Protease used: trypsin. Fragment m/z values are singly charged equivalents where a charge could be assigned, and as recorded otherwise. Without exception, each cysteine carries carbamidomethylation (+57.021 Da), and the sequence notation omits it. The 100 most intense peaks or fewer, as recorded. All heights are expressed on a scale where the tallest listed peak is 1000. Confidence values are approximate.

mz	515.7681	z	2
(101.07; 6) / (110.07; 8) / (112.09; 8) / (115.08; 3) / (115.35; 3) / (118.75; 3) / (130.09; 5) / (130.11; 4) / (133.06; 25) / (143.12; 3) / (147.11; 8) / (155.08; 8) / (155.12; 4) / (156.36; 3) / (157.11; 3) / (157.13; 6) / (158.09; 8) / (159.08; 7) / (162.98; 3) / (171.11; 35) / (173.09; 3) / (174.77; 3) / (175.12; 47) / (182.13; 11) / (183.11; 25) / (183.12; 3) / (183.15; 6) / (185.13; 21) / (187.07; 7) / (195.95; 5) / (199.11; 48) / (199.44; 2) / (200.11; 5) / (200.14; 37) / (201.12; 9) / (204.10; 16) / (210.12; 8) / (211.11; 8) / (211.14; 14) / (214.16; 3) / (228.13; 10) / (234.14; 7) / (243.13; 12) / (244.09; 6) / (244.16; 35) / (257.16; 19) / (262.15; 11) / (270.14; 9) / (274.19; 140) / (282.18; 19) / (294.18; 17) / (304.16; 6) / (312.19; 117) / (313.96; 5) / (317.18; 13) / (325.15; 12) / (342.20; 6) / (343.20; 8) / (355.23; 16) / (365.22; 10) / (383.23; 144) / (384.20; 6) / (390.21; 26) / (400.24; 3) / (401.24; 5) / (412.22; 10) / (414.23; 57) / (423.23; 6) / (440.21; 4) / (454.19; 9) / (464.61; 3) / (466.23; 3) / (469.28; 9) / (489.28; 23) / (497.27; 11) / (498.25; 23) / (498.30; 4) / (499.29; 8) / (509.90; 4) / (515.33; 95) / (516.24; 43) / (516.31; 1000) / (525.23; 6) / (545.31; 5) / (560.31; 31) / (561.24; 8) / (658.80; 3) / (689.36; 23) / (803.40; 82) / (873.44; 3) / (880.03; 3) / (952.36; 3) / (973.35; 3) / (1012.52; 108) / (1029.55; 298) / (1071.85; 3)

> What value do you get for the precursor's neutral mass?
(m/z − 1.00728) × 2 = 1029.522 Da.

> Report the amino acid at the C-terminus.
Arginine, i.e. R.

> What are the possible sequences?
QVNEAVQSR, confident

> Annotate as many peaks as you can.
y7+ 803.40, y1+ 175.12, a2+ 200.14, y5+ 560.31, y3+ 390.21, y4+ 489.28, y6+ 689.36, b3-NH3+ 325.15, y2+ 262.15, b2+ 228.13, b4-NH3+ 454.19, b2-NH3+ 211.11, b2-H2O+ 210.12, immonium R-NH3 112.09, y1-NH3+ 158.09, a1+ 101.07, b5-NH3+ 525.23, y1-H2O+ 157.11

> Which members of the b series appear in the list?
b2.

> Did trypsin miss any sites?
Zero.

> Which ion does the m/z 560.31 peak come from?
m/z: 560.31 | Ion: y5+ | Description: the last 5 residues (AVQSR), charge 1+

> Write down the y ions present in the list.
y1, y2, y3, y4, y5, y6 and y7.